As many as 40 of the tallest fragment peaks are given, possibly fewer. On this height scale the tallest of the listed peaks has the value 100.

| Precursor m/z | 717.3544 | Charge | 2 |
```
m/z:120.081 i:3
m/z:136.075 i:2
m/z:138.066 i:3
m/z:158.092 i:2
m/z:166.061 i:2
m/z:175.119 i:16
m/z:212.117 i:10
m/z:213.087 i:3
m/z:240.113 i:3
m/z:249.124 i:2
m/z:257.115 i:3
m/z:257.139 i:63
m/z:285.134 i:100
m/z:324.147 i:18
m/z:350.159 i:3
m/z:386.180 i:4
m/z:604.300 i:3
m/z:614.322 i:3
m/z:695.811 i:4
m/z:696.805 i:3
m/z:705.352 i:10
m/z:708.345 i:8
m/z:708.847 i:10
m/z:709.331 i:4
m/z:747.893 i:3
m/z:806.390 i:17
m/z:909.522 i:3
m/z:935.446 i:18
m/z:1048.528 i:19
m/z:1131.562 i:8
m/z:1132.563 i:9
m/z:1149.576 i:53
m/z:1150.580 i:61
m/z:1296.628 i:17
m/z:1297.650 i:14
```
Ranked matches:
1. HFTLETTTAAGER, probability 0.99
Formula: C61H96N18O22
Monoisotopic mass: 1432.6947 Da
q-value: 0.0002
Source protein: Putative cytochrome P450 138 (cyp138, P9WPM3)
Organism: Mycobacterium tuberculosis
Observed mass: 1432.694 Da
What each peak is: Imm-F (120.081), y1-NH3 (158.092), y1 (175.119), int(FT) (249.124), a2 (257.139), b2 (285.134), b3 (386.180), y6 (604.300), y7 (705.352), prec-H2O++ (708.345), prec-NH3++ (708.847), y8 (806.390), y9 (935.446), y10 (1048.528), y11-H2O (1131.562), y11-NH3 (1132.563), y11 (1149.576), y11 isotope (1150.580), y12 (1296.628), y12 isotope (1297.650)

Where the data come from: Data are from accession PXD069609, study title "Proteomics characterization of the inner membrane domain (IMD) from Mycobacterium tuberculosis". The sample material stems from Mycobacterium tuberculosis TBR27. Sample conditions: material: inner membrane domain fraction; medium: Middlebrook 7H9 with OADC. Proteins were digested with trypsin. Acquisition was done on Q Exactive.